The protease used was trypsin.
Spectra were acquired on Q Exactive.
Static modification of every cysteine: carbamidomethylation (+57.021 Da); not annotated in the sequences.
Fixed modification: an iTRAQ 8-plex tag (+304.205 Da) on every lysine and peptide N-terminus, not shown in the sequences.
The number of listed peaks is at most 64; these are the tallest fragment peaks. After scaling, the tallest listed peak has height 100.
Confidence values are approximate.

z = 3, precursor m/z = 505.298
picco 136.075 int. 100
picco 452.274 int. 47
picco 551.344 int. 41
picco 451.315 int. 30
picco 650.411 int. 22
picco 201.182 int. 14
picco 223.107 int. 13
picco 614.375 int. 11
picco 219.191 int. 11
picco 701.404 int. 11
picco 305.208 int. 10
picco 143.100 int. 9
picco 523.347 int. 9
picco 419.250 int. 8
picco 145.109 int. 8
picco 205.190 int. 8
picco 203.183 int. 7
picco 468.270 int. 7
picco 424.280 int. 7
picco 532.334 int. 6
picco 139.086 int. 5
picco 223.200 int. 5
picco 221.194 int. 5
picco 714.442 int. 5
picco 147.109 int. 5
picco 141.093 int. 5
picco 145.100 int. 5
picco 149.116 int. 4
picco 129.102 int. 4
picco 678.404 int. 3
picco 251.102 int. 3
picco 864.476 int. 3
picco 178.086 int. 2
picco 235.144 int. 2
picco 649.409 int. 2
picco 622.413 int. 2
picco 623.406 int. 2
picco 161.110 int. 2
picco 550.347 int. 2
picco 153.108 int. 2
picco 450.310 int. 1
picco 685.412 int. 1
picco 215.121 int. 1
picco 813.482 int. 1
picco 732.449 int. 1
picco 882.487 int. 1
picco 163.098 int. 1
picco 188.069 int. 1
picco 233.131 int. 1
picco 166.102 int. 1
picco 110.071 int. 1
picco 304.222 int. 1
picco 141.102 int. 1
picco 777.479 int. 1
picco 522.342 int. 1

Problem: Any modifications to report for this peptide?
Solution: No modification to report.

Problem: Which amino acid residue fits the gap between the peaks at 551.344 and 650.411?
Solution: The match is valine (V): gap 99.067, residue mass 99.068.

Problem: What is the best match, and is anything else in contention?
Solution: FVVYSYK (98%)

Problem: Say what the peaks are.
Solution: y1 = 451.315, y2 = 614.375, y3 = 701.404, y4 = 864.476, b1 = 452.274, b2 = 551.344, b3 = 650.411, b4 = 813.482, b5-H2O = 882.487, a1 = 424.280, a2 = 523.347, a3 = 622.413, YS-CO internal = 223.107, YS internal = 251.102, imm(Y) = 136.075, cleaved tag = 305.208

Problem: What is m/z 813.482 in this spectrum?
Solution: m/z 813.482 is labelled b4, which refers to the first 4 residues (FVVY), charge 1+.

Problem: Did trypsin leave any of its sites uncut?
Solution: Zero.